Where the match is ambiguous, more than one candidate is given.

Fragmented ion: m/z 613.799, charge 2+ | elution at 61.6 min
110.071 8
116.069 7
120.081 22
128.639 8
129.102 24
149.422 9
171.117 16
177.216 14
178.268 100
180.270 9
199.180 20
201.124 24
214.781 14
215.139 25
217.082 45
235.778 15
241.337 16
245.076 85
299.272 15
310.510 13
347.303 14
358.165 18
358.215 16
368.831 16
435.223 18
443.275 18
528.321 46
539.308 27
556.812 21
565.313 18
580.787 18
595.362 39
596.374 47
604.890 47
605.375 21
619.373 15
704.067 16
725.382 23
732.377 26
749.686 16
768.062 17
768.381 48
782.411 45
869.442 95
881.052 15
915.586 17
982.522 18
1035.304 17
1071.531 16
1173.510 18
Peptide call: DELSGWVQRH
Reliability: very high, 99%
Lower-ranked matches: -
PTMs: none
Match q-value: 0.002
Protein: Cyclic AMP-dependent transcription factor ATF-6 beta (ATF6B, Q99941)
Location: 514-523
Taxon: Homo sapiens
Precursor neutral mass: 1225.583 Da
What each peak is: 539.308 (y4) | 725.382 (y5) | 782.411 (y6) | 869.442 (y7) | 435.223 (y7^2) | 982.522 (y8) | 245.076 (b2) | 358.165 (b3) | 1071.531 (b9) | 217.082 (a2) | 110.071 (imm. H)

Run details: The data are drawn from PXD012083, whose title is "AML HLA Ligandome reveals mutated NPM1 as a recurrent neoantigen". Sample from Homo sapiens. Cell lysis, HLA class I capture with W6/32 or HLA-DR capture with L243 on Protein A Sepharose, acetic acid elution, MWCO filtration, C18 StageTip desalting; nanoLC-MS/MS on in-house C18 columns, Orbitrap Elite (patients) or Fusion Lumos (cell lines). Sample conditions: clinical group: acute myeloid leukemia; extract: HLA-bound peptides (immunoprecipitation). The workflow contained no protease digestion step. Peptide fragmentation: HCD.